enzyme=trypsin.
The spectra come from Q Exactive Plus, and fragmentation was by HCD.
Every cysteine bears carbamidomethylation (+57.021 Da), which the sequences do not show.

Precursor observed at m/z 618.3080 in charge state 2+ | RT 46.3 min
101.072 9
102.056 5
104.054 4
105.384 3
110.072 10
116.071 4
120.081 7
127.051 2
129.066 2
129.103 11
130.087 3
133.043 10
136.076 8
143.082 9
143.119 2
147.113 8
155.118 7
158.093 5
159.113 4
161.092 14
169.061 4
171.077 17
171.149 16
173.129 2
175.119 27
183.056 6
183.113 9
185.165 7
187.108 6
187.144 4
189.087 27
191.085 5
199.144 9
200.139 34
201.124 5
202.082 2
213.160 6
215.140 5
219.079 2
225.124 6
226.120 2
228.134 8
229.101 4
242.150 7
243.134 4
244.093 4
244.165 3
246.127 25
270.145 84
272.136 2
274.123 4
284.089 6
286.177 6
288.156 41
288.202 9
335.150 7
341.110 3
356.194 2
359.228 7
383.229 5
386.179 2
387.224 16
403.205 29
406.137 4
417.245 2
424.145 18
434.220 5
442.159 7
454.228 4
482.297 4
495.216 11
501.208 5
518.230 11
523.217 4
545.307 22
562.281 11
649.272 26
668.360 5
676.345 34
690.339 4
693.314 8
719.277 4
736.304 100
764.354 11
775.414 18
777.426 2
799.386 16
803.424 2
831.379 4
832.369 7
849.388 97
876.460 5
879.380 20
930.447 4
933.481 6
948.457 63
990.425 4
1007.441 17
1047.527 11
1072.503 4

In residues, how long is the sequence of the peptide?
Number of residues: 11.

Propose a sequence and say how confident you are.
1) TSVVLSMDNNR - 0.99

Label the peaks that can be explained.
{"104.05": "imm. M", "158.09": "y1-NH3", "159.11": "int(SV-CO)", "161.09": "a2", "171.08": "b2-H2O", "171.15": "int(VV-CO)", "173.13": "int(LS-CO)", "175.12": "y1", "183.11": "int(LS-H2O)", "185.17": "int(VL-CO)", "187.11": "int(SV)", "189.09": "b2", "191.09": "int(SM-CO)", "199.14": "int(VV)", "201.12": "int(LS)", "213.16": "int(VL)", "219.08": "int(SM)", "270.15": "b3-H2O", "272.14": "y2-NH3", "286.18": "int(SVV)", "288.16": "b3", "359.23": "a4", "386.18": "y3-NH3", "387.22": "b4", "403.21": "y3", "482.30": "b5-H2O", "501.21": "y4-NH3", "518.23": "y4", "649.27": "y5", "719.28": "y6-NH3", "736.30": "y6", "831.38": "y7-H2O", "832.37": "y7-NH3", "849.39": "y7", "930.45": "y8-H2O", "948.46": "y8", "1047.53": "y9"}

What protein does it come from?
Keratin, type II cytoskeletal 75 (KRT75, O95678), residues 302 to 312; number of other genes with the same peptide: 8.

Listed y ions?
y1, y3, y4, y5, y6, y7, y8 and y9.

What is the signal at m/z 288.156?
The signal at m/z 288.156 corresponds to b3, namely the first 3 residues (TSV), charge 1+.